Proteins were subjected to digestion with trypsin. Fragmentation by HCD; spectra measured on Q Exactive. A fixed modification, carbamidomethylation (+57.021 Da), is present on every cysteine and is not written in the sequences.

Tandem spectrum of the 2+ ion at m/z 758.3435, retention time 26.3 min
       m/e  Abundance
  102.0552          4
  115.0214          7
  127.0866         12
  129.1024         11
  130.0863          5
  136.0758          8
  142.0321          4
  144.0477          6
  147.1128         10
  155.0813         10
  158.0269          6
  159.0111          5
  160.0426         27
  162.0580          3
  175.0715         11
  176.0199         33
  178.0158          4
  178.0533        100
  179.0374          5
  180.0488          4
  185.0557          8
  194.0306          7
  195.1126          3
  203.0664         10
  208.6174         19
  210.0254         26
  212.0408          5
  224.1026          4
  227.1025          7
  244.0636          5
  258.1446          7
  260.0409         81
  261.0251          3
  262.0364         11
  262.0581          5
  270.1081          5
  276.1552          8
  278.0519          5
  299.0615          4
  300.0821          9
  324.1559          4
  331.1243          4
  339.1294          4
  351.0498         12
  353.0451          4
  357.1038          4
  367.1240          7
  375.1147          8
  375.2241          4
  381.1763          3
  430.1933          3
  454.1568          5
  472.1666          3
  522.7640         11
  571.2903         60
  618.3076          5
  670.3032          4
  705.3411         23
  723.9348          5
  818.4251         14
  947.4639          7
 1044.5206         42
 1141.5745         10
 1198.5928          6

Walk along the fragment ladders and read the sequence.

The precursor ion at m/z 758.3435 carries charge 2+, so its neutral mass is 1514.672 Da.

y fragments, read from the C-terminus, starting with one water and one proton (19.018):
y1 147.1128: +128.0950 = K
y2 276.1552: +129.0424 = E
y3 375.2241: +99.0689 = V
y5 618.3076: +243.0835 = a gap, perhaps D + Q, or E + N, or G + W
y6 705.3411: +87.0335 = S
y7 818.4251: +113.0840 = L/I
y8 947.4639: +129.0388 = E
y9 1044.5206: +97.0567 = P
y10 1141.5745: +97.0539 = P
y11 1198.5928: +57.0183 = G
MH+ exceeds the last y ion by 317.09, corresponding to a gap of unknown composition

b series from the N-terminal end, starting value H+ (1.007):
b2 203.0664: +202.0591 = a gap, perhaps A + M, or D + S
b4 375.1147: +172.0483 = a gap, perhaps D + G
b5 472.1666: +97.0519 = P

Given the precursor mass, the b ion at 203.0664 and the y ion at 1198.5928 break bonds that are 115.03 apart: D

Reading, N- to C-terminus: [202.0591 Da]DGPPELS[243.0835 Da]VEK (unresolved stretches are given as masses). Leu and Ile weigh the same, so both are written L.

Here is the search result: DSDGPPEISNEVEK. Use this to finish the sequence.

DS weighs 202.059, for the gap of 202.0591.
NE weighs 243.086, for the gap of 243.0835.
Calculated mass 1514.674 Da; observed 1514.672 Da.

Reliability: high
Fragment matches: 571.2903 = y10++, 1044.5206 = y9, 705.3411 = y6, 818.4251 = y7, 175.0715 = a2, 129.1024 = y1-H2O, 522.7640 = y9++, 147.1128 = y1, 203.0664 = b2, 1141.5745 = y10, 300.0821 = b3-H2O, 276.1552 = y2, 185.0557 = b2-H2O, 375.1147 = b4, 947.4639 = y8, 258.1446 = y2-H2O, 1198.5928 = y11, 130.0863 = y1-NH3, 454.1568 = b5-H2O, 618.3076 = y5, 270.1081 = internal DGP, 102.0552 = imm E, 375.2241 = y3, 331.1243 = internal SNE, 324.1559 = internal PPE, 357.1038 = b4-H2O, 670.3032 = internal PEISNE, 472.1666 = b5, 381.1763 = internal GPPE, 430.1933 = internal SNEV